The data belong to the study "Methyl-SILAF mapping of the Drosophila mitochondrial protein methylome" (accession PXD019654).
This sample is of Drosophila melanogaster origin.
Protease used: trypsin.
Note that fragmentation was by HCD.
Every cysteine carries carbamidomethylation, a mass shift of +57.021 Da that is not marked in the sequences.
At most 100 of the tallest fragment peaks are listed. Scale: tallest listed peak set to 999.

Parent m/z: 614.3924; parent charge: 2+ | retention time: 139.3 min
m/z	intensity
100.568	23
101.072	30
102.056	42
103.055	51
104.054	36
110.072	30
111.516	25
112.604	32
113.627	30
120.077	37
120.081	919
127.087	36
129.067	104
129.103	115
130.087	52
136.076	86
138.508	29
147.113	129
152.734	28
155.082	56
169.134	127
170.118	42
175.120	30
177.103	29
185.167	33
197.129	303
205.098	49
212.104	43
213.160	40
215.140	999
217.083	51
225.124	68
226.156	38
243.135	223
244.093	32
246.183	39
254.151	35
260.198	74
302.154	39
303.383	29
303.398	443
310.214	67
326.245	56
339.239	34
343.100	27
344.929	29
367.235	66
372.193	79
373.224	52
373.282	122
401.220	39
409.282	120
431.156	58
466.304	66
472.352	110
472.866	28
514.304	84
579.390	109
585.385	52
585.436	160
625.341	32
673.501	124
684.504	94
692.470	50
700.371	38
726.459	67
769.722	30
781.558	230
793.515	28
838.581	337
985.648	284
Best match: EIFGPVLVILK, probability 99%
Modifications: none | Chemical formula: C61H102N12O14 | Calculated monoisotopic mass: 1226.7638 Da | Intensity explained: 70% | Order not shown by the fragments: E1-I2
Fragment ions:
mz,ion
147.113,y1
260.198,y2
373.282,y3
472.352,y4
585.436,y5
684.504,y6
781.558,y7
838.581,y8
985.648,y9
243.135,b2
129.103,y1-H2O
130.087,y1-NH3
225.124,b2-H2O
372.193,b3-H2O
625.341,b6-H2O
102.056,a1
215.140,a2
127.087,int GP-CO
155.082,int GP
169.134,int PV-CO
177.103,int FG-CO
185.167,int VL-CO
197.129,int PV
205.098,int FG
213.160,int VL
254.151,int GPV
310.214,int PVL
326.245,int LVI
367.235,int GPVL
401.220,int FGPV
409.282,int PVLV
120.081,imm F